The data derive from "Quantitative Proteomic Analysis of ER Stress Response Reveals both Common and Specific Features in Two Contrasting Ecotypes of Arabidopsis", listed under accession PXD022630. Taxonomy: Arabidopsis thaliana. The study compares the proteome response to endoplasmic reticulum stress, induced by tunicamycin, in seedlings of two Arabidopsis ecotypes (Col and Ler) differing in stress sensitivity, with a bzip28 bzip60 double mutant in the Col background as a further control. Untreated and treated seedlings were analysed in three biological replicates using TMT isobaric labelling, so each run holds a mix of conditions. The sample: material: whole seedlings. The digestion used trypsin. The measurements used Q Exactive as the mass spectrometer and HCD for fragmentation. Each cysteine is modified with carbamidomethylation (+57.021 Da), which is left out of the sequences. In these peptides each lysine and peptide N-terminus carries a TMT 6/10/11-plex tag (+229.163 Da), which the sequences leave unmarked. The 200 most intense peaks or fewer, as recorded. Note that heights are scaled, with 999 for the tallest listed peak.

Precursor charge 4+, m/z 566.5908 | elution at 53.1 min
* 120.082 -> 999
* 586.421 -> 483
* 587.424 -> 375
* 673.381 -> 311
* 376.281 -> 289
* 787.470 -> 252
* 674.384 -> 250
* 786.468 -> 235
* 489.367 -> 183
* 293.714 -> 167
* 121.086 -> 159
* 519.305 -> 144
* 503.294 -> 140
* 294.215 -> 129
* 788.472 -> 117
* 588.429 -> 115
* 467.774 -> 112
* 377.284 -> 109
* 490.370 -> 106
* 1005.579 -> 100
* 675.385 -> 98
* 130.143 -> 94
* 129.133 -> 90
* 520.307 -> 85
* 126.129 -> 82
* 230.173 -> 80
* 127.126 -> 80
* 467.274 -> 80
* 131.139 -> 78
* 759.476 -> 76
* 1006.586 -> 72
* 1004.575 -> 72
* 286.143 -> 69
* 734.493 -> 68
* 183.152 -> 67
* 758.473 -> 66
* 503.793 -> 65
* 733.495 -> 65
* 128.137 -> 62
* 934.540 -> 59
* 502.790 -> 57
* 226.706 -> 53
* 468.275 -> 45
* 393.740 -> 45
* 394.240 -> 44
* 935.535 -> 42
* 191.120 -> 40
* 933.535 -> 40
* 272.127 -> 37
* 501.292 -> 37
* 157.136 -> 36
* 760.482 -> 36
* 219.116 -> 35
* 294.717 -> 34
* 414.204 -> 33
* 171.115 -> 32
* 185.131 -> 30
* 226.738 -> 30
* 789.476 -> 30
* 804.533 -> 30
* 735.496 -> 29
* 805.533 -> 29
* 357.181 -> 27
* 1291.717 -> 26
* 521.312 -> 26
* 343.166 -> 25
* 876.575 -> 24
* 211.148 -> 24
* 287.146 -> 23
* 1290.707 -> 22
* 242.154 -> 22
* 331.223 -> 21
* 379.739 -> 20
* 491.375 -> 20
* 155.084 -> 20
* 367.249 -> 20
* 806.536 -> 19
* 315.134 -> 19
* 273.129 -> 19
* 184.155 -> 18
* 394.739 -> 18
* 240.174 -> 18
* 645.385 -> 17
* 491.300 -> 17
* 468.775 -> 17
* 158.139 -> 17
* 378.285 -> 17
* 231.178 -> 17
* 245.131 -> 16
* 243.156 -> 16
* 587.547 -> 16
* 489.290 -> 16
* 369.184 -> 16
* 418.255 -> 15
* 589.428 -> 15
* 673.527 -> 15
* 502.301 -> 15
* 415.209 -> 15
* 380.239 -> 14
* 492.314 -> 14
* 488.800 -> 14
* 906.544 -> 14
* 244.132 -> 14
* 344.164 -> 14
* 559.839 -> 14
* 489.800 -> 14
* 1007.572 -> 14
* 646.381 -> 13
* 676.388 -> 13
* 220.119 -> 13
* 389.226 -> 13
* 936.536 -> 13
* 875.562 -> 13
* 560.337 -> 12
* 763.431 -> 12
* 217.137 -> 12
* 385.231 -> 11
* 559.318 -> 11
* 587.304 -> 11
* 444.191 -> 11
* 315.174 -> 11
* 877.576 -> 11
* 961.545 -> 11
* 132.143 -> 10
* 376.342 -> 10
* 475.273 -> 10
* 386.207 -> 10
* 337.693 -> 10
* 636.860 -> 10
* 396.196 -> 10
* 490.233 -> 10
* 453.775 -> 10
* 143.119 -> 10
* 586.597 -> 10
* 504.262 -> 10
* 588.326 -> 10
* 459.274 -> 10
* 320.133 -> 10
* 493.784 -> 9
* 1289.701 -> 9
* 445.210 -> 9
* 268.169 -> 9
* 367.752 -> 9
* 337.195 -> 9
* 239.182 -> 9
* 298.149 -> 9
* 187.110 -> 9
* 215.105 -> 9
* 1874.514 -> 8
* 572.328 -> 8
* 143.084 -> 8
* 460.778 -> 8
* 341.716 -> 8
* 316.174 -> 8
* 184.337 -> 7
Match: TSTPGIFAIGDVAAFPLK (near certain)
Error: +13.7 ppm
Explained intensity: 75%
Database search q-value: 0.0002
Interpreted peaks: 376.281 -> y1 | 489.367 -> y2 | 586.421 -> y3 | 293.714 -> y3^2 | 733.495 -> y4 | 367.249 -> y4^2 | 804.533 -> y5 | 875.562 -> y6 | 331.223 -> b1 | 418.255 -> b2 | 519.305 -> b3 | 673.381 -> b5 | 786.468 -> b6 | 933.535 -> b7 | 1004.575 -> b8 | 1289.701 -> b11 | 787.470 -> y13-17^2 | 501.292 -> b3-18 | 645.385 -> a5 | 758.473 -> a6 | 143.084 -> internal AA | 143.119 -> internal GI-28 | 155.084 -> internal PG | 157.136 -> internal AI-28 | 171.115 -> internal GI | 183.152 -> internal PL-28 | 185.131 -> internal AI | 187.110 -> internal DV-28 | 191.120 -> internal FA-28 | 211.148 -> internal PL | 215.105 -> internal DV | 217.137 -> internal FP-28 | 219.116 -> internal FA | 242.154 -> internal AIG | 245.131 -> internal FP | 268.169 -> internal PGI | 272.127 -> internal GDV | 286.143 -> internal STP | 316.174 -> internal AFP | 343.166 -> internal STPG | 357.181 -> internal AIGD | 389.226 -> internal GIFA | 120.082 -> imm. F | 230.173 -> whole tag | 126.129 -> reporter | 127.126 -> reporter | 128.137 -> reporter | 129.133 -> reporter | 130.143 -> reporter | 131.139 -> reporter | 121.086 -> imm. F M+1 | 132.143 -> reporter M+1 | 184.155 -> internal PL-28 M+1 | 220.119 -> internal FA M+1 | 231.178 -> whole tag M+1 | 287.146 -> internal STP M+1 | 294.215 -> y3^2 M+1 | 294.717 -> y3^2 M+2 | 367.752 -> y4^2 M+1 | 377.284 -> y1 M+1 | 378.285 -> y1 M+2 | 490.370 -> y2 M+1 | 491.375 -> y2 M+2 | 502.301 -> b3-18 M+1 | 520.307 -> b3 M+1 | 521.312 -> b3 M+2 | 587.424 -> y3 M+1 | 588.429 -> y3 M+2 | 589.428 -> y3 M+3 | 646.381 -> a5 M+1 | 674.384 -> b5 M+1 | 675.385 -> b5 M+2 | 676.388 -> b5 M+3 | 805.533 -> y5 M+1 | 806.536 -> y5 M+2